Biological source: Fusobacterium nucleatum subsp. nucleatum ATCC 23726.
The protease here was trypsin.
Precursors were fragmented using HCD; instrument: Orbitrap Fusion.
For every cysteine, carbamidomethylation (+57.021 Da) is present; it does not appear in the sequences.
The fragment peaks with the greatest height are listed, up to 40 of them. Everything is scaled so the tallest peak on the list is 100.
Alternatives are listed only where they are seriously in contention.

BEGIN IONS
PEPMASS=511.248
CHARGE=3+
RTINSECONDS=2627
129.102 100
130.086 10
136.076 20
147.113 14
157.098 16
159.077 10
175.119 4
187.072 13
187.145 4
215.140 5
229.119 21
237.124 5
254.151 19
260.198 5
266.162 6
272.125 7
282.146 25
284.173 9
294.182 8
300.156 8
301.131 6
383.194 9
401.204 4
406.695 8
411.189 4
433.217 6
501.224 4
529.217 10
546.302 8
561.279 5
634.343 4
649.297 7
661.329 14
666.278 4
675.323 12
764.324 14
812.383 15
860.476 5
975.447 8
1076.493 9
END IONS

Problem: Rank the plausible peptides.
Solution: GVDALTYHNNYHK
Probability: 99%

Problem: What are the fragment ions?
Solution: {"147.113": "y1", "284.173": "y2", "561.279": "y4", "675.323": "y5", "812.383": "y6", "406.695": "y6^2+", "975.447": "y7", "1076.493": "y8", "157.098": "b2", "272.125": "b3", "130.086": "y1-NH3", "266.162": "y2-H2O", "129.102": "a2", "159.077": "DA-CO internal", "187.072": "DA internal", "187.145": "LT-CO internal", "215.140": "LT internal", "300.156": "DAL internal", "301.131": "YH internal", "401.204": "DALT internal", "529.217": "YHNN internal", "136.076": "immonium Y"}

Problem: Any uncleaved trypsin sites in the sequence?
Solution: There are none.

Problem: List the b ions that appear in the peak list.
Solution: b2 and b3.

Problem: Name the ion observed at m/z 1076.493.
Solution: The peak at m/z 1076.493 comes from y8, that is, the last 8 residues (TYHNNYHK), charge 1+.

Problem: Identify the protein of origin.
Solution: Transcriptional regulator, MarR family (HMPREF0397_0330, D5RAU5), residues 100 to 112.